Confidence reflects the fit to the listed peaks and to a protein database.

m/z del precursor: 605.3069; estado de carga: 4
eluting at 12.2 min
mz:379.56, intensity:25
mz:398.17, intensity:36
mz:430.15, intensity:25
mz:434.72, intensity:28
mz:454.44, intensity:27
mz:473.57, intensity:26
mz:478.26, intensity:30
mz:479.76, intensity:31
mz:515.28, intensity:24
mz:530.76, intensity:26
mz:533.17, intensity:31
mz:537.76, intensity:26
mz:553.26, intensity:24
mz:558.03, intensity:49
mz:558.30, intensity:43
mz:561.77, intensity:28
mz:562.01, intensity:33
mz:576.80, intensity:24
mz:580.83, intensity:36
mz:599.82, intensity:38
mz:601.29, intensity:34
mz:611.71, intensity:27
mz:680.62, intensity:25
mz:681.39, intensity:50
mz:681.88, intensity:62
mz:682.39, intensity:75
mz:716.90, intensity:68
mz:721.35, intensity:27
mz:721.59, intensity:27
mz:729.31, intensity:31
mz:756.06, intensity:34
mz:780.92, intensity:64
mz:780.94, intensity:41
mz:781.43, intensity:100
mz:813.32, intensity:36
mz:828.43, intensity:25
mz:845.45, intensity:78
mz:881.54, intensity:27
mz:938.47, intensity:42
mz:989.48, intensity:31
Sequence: NGKDQDAEQAPEYRGRTELLK - fairly high
Modified residues: none; Chemical formula: C101H164N32O37; Calculated monoisotopic mass: 2417.1935 Da; Intensity explained: 30%; Backbone bonds with an ion: 6 of 20; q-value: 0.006; Source protein: Myelin-oligodendrocyte glycoprotein (Mog, Q61885); Residues: 81-101; Taxon: Mus musculus; Measured neutral mass: 2417.198 Da; Order not fixed by the main ion series: G2-Q5, D6-A7, P11-K21
Peak assignments: [(398.17, "b4-NH3"), (430.15, "int(DQDA)"), (478.26, "y12^3"), (576.80, "y20^4"), (681.39, "y11^2"), (716.90, "y12^2"), (729.31, "b7"), (780.92, "y13^2"), (845.45, "y14^2"), (938.47, "y16^2")]

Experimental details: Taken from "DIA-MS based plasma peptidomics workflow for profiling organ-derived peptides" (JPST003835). The sample derives from Mus musculus. Recorded for this sample: material: cerebellum; extract: endogenous peptide extract. Undigested sample; no protease applied. The instrument in this experiment was timsTOF HT.